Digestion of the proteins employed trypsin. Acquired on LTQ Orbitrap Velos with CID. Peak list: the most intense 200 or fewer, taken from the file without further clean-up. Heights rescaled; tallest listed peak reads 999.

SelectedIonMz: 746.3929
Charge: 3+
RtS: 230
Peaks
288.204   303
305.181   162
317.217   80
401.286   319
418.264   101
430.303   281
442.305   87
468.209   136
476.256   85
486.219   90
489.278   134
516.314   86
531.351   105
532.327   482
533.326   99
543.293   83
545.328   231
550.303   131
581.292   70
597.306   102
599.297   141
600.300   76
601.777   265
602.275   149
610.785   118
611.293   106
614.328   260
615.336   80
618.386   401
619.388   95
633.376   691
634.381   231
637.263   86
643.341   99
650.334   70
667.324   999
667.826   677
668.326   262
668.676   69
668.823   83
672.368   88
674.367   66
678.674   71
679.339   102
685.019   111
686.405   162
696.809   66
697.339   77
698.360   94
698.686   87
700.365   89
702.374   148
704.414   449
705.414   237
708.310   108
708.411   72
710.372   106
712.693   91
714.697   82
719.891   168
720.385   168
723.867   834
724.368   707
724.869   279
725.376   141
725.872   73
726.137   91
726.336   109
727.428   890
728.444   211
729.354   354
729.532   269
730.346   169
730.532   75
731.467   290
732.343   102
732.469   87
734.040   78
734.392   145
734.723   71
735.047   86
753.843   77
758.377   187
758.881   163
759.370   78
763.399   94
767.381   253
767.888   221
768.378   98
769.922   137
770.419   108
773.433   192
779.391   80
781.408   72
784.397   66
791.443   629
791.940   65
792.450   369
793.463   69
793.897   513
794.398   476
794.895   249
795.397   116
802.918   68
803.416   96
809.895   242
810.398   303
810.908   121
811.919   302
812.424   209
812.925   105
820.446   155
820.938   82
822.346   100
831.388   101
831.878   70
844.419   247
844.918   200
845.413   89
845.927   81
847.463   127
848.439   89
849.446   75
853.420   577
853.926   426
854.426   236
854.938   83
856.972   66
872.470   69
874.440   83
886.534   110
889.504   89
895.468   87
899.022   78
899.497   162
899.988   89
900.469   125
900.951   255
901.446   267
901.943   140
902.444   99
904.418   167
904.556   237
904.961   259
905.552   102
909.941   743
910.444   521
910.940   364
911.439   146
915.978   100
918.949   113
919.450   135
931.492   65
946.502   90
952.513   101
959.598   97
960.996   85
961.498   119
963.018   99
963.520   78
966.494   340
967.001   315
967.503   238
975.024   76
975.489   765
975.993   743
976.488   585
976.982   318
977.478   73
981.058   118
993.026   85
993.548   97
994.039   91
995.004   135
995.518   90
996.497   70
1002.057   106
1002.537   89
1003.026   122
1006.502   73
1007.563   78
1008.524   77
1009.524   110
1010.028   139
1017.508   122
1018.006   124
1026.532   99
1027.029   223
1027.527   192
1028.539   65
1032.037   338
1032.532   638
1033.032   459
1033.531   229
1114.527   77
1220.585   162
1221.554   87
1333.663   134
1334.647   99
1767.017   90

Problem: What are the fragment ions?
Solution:
288.204 → y2
401.286 → y3
532.327 → y4
533.326 → y4 M+1
633.376 → y5
634.381 → y5 M+1
637.263 → b6
686.405 → y6-H2O
704.414 → y6
705.414 → y6 M+1
708.310 → b7
708.411 → y13++
773.433 → y7-H2O
791.443 → y7
792.450 → y7 M+1
822.346 → b8
886.534 → y8-H2O
899.497 → y17-NH3++
993.026 → y19-H2O++
1002.057 → y19++
1220.585 → b12
1333.663 → b13

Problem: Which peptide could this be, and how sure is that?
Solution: YAGMDVANPTSLILSATMLLR
Confidence: 0.99
Also possible: nothing close